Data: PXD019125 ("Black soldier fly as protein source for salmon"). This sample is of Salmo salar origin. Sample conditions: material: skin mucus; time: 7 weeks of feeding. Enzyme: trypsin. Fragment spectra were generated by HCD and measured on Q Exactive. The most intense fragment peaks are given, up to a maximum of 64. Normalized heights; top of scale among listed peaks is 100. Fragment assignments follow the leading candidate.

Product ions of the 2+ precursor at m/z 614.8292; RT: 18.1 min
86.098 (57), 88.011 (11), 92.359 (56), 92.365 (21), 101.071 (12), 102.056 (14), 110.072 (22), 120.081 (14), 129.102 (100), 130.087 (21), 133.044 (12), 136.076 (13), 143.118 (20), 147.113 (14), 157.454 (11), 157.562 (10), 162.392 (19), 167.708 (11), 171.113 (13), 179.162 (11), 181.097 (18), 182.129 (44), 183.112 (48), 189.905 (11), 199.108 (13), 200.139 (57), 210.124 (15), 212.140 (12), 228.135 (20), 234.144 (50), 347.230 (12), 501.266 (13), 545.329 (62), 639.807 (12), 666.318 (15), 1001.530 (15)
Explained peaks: y1 +K at 147.113; y2 +S at 234.144; y3 +I at 347.230; y5 +PT at 545.329; y9 at 1001.530; y9^2 at 501.266; b2 +QV at 228.135; y1-H2O at 129.102; y1-NH3 at 130.087; b2-H2O at 210.124; b6-H2O at 666.318; a1 at 101.071; a2 at 200.139; internal PT-CO at 171.113; internal PT-H2O at 181.097; internal PT at 199.108; L/I immonium at 86.098
Matches:
* QVVDNQPTISK (99%)
Modified residues: none; Chemical formula: C52H89N15O19; Precursor error: -1.7 ppm; Bonds covered: 5 of 10; Stretches of unproven order: Q1-V2, V3-Q6, P7-T8